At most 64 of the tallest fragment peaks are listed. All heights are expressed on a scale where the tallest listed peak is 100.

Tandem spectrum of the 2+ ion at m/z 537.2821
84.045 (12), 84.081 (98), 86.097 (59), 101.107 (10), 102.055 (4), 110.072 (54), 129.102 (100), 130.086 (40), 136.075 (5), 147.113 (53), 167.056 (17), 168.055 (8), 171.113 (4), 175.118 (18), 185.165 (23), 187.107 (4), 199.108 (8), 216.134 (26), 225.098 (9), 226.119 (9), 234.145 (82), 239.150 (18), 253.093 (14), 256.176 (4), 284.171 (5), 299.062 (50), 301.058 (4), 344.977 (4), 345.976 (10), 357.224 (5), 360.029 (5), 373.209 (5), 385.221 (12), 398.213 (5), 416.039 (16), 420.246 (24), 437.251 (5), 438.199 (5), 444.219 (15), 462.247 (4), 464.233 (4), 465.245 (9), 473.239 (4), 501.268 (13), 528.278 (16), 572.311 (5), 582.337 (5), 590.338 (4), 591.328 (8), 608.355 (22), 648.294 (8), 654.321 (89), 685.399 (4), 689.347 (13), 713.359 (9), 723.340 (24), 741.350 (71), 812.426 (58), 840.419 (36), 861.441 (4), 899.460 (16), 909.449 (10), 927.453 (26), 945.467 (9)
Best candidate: VREPGDSVSK - very high
Mods: none | Theoretical neutral mass: 1072.5513 Da | Matched intensity: 66% | Protein: Coatomer subunit gamma (MEDL_9905, A0A8S3QIL6) | Location: 591-600 | Organism: Mytilus edulis | Residues whose order the peaks leave open: V1-R2, P4-D6
Peaks accounted for:
| m/z | ion |
|---|---|
| 84.05 | immonium E-H2O |
| 84.08 | immonium K-NH3 |
| 101.11 | immonium K |
| 102.06 | immonium E |
| 129.10 | y1-H2O |
| 130.09 | y1-NH3 |
| 147.11 | y1 |
| 187.11 | SV internal |
| 216.13 | y2-H2O |
| 234.15 | y2 |
| 239.15 | b2-NH3 |
| 256.18 | b2 |
| 357.22 | a3 |
| 385.22 | b3 |
| 420.25 | y4 |
| 464.23 | b9²⁺ |
| 465.25 | b4-NH3 |
| 528.28 | precursor-H2O²⁺ |
| 654.32 | b6 |
| 689.35 | y7 |
| 713.36 | a7 |
| 723.34 | b7-H2O |
| 741.35 | b7 |
| 812.43 | a8 |
| 840.42 | b8 |
| 899.46 | a9 |
| 909.45 | b9-H2O |
| 927.45 | b9 |

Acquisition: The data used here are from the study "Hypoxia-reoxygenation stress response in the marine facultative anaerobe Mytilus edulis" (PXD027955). The biological source of the sample is Mytilus edulis. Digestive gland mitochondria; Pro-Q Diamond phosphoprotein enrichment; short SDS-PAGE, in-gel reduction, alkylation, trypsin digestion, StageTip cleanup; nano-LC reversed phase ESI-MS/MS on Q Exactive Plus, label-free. Sample details: material: digestive gland mitochondria; extract: phosphoprotein enrichment; treatment: normoxic control. The digest was prepared with trypsin.